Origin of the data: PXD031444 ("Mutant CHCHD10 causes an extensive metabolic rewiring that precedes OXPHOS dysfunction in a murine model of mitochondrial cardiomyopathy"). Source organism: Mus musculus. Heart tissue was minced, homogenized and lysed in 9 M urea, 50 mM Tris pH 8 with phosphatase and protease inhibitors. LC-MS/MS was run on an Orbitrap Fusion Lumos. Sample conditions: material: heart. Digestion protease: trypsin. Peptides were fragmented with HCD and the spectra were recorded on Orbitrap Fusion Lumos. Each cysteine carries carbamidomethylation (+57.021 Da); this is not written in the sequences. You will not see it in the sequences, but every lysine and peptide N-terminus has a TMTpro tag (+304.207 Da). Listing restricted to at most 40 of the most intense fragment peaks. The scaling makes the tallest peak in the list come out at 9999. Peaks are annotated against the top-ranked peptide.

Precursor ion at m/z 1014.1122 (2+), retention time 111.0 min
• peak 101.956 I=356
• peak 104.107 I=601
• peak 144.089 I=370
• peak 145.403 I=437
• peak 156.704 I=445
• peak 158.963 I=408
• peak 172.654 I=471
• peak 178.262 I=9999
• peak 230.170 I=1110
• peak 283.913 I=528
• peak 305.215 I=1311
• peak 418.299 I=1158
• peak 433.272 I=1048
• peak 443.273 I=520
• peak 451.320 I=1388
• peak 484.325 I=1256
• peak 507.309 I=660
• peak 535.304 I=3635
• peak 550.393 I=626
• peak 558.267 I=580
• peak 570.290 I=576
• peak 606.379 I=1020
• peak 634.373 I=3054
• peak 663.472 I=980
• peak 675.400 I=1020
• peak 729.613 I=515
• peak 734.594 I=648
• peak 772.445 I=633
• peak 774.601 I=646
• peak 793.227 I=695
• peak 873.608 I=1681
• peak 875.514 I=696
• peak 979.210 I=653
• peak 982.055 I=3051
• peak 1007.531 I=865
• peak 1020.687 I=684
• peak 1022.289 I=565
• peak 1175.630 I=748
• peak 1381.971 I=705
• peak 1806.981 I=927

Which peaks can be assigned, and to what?
535.304 → b(2)
634.373 → b(3)
873.608 → y(5)
451.320 → y(1)
305.215 → whole tag
606.379 → a(3)
663.472 → y(3)
1007.531 → b(6)
1020.687 → y(6)
507.309 → a(2)
550.393 → y(2)

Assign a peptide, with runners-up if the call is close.
1. TEVPFEFPLLVK	0.99